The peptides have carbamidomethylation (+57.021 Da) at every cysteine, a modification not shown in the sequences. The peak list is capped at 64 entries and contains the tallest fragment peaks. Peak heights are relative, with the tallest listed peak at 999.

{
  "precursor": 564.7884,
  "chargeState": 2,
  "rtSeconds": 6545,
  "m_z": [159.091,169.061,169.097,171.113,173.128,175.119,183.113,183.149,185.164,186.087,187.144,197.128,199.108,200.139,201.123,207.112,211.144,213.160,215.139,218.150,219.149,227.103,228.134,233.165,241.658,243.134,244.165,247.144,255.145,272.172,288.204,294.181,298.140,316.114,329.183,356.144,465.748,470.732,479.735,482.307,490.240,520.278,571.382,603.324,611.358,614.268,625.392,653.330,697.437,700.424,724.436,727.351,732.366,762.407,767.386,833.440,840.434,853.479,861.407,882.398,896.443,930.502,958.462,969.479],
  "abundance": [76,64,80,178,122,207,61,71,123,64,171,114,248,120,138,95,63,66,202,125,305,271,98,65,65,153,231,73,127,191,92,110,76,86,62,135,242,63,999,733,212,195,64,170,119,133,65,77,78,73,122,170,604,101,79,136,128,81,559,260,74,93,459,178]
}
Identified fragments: 479.735: y(7)^2, 732.366: y(5), 861.407: y(6), 958.462: y(7), 490.240: y(3), 175.119: y(1), 171.113: b(2), 603.324: y(4), 356.144: internal PEE, 159.091: imm(W), 470.732: y(7)-18^2
Proposed peptide: GIPEELWER
Confidence: almost certain
Could also be: n/a
PTMs: none | Molecular formula: C51H77N13O16 | Theoretical neutral mass: 1127.5611 Da | Precursor error: +1.0 ppm | Explained intensity: 34% | Cleavages seen: 6 of 8 | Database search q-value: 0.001 | Taxon: Aquifex aeolicus

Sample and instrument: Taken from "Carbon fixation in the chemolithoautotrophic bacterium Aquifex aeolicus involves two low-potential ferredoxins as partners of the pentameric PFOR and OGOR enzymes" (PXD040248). Source organism: Aquifex aeolicus. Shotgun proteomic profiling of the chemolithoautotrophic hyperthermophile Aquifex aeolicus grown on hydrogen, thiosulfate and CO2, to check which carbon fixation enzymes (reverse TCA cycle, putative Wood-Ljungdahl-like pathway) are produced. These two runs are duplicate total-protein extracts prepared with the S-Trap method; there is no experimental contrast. The sample: strain: VF5; material: cells; medium: SME mineral medium with thiosulfate under H2/CO2; time: late exponential phase; extract: total protein extract (5% SDS), S-Trap digestion. Digest: trypsin. The instrument was Q Exactive, and the fragmentation method was HCD.